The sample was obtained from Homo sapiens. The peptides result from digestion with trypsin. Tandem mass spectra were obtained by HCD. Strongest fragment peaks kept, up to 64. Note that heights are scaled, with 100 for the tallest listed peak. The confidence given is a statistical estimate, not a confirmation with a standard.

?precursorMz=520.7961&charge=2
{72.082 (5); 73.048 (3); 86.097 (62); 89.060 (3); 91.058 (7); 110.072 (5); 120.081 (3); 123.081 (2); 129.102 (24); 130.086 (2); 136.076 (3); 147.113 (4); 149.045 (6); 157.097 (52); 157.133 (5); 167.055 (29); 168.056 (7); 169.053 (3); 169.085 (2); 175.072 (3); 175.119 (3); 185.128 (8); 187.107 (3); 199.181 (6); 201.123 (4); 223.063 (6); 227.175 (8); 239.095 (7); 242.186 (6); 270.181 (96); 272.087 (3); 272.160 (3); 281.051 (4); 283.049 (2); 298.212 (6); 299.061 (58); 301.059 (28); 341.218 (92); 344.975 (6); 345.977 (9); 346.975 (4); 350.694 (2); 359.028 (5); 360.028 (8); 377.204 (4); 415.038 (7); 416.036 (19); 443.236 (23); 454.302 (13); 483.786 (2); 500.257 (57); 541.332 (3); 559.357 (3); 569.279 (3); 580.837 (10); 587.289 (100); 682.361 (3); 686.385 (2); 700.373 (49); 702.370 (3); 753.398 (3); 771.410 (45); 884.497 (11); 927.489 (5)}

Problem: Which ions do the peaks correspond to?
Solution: 175.12 [y1], 443.24 [y5], 500.26 [y6], 587.29 [y7], 700.37 [y8], 350.69 [y8^2], 771.41 [y9], 884.50 [y10], 157.10 [b1], 270.18 [b2], 341.22 [b3], 454.30 [b4], 541.33 [b5], 569.28 [y7-H2O], 682.36 [y8-H2O], 753.40 [y9-H2O], 377.20 [y9-H2O^2], 129.10 [a1], 242.19 [a2], 157.13 [int(LA-CO)], 185.13 [int(LA)], 201.12 [int(LS)], 272.16 [int(ALS)], 298.21 [int(LAL)], 86.10 [imm L/I]

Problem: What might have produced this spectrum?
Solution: (+43.01)-LLALSGPGGGR, 99%

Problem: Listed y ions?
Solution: y1, y5, y6, y7, y8, y9 and y10.

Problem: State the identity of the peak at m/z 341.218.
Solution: m/z 341.218 is assigned as b3, that is, the first 3 residues (LLA), charge 1+.